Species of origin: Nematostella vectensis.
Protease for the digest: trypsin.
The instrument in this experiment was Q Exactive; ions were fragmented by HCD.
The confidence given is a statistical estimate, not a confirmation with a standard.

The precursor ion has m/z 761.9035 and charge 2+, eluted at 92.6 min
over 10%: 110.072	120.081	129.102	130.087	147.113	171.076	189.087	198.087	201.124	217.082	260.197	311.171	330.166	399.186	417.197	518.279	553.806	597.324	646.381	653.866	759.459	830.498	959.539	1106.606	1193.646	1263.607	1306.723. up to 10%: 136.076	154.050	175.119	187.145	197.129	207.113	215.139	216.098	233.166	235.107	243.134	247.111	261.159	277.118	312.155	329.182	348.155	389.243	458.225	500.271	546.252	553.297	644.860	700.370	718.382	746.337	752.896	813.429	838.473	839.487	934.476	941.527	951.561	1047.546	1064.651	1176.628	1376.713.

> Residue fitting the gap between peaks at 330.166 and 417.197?
The gap comes to 87.031. The residue that fits is serine (S), residue mass 87.032.

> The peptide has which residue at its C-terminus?
The residue is lysine (K).

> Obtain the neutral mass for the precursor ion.
1521.792 Da = 2 × (m/z − 1.00728).

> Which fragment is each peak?
120.081 immonium F, 129.102 y1-18, 130.087 y1-17, 147.113 y1, 189.087 a2, 201.124 internal-LS, 207.113 internal-SF-28, 215.139 internal-EL-28, 217.082 b2, 235.107 internal-SF, 243.134 internal-EL, 260.197 y2, 277.118 internal-FE, 312.155 b3-18, 330.166 b3, 348.155 internal-FEA, 389.243 y3, 399.186 b4-18, 417.197 b4, 500.271 y4-18, 518.279 y4, 546.252 b5-18, 553.806 y9(2+), 597.324 y10(2+), 644.860 y11-18(2+), 646.381 y5, 653.866 y11(2+), 718.382 y12(2+), 746.337 b7-18, 752.896 precursor-18(2+), 759.459 y6, 830.498 y7, 941.527 y8-18, 959.539 y8, 1106.606 y9, 1193.646 y10, 1263.607 b11, 1306.723 y11

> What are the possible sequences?
SELSFEALKEELK
Reliability: secure

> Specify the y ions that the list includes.
y1, y2, y3, y4, y5, y6, y7, y8, y9, y10, y11 and y12.

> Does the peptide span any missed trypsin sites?
Cleavage did not occur after K9; the total is 1.